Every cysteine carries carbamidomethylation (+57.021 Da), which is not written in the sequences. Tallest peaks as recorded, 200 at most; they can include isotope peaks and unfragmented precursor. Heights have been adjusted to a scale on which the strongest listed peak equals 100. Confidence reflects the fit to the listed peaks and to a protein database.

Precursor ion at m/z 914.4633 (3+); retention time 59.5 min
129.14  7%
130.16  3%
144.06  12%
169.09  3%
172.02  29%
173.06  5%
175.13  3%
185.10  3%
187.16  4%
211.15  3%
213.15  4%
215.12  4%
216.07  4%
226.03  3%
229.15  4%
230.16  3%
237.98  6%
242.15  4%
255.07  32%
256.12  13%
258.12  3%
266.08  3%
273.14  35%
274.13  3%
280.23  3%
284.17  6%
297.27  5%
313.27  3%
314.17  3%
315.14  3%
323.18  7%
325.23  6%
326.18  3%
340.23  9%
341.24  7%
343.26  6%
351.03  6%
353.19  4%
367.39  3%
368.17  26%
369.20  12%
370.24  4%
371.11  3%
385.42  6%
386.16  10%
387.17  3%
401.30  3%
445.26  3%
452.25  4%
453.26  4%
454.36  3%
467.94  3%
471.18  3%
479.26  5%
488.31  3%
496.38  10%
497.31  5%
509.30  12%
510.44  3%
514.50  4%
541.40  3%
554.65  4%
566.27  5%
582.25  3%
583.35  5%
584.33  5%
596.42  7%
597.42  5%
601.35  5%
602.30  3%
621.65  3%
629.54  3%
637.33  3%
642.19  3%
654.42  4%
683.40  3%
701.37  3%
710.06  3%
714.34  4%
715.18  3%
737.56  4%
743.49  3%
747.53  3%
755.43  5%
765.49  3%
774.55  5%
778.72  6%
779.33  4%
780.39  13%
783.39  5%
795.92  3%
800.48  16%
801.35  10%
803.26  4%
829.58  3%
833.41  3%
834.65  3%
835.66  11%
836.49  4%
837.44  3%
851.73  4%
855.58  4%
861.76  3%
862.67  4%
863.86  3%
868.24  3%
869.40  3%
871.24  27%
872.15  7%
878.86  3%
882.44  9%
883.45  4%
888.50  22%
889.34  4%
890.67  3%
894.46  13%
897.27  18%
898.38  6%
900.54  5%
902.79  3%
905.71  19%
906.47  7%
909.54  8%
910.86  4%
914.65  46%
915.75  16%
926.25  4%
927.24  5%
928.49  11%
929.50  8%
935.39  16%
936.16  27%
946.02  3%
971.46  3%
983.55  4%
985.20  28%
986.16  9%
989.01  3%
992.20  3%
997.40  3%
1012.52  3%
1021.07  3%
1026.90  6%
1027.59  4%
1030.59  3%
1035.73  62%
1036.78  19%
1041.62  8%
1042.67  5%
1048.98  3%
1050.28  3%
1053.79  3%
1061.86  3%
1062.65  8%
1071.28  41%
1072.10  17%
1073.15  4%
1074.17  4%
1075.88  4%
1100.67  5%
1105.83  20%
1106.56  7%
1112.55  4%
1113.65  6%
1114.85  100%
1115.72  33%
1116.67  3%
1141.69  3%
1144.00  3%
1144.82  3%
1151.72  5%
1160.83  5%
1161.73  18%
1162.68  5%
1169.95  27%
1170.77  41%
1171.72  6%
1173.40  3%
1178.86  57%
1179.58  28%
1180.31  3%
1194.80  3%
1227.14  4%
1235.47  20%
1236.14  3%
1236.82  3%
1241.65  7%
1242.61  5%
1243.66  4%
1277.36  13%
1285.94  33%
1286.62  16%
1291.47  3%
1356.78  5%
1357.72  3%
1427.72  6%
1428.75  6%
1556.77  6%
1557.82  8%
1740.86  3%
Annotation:
284.17	y2 +HK
509.30	y4 +PQ
596.42	y5 +S
800.48	y7 +GF
928.49	y8 +K
1041.62	y9 +I
1112.55	y10 +A
1241.65	y11 +E
1356.78	y12 +D
1427.72	y13 +A
1556.77	y14 +E
835.66	y15++ +I
1740.86	y16 +A
871.24	y16++
935.39	y17++ +E
985.20	y18++ +V
1035.73	y19++ +T
1071.28	y20++ +A
1114.85	y21++ +S
1178.86	y22++ +Q
1235.47	y23++ +L
1285.94	y24++ +T
172.02	b1 +[+43.0058]-Q
273.14	b2 +T
386.16	b3 +L
601.35	b5 +QS
368.17	b3-H2O
144.06	a1
255.07	b2-H2O or y4++
387.17	b3 isotope
510.44	y4 isotope
801.35	y7 isotope
1042.67	y9 isotope
1242.61	y11 isotope
1357.72	y12 isotope
1428.75	y13 isotope
Possible sequences:
1. [+43.0058]-QTLQSATVEAIEADEAIKGFSPQHK 80%

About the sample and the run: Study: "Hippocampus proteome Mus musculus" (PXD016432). Sample source (organism): Mus musculus. Digested with trypsin. Fragmentation was carried out by HCD, with Orbitrap Fusion ETD as the instrument. Fragments were measured at unit resolution, so match them within 0.5 m/z.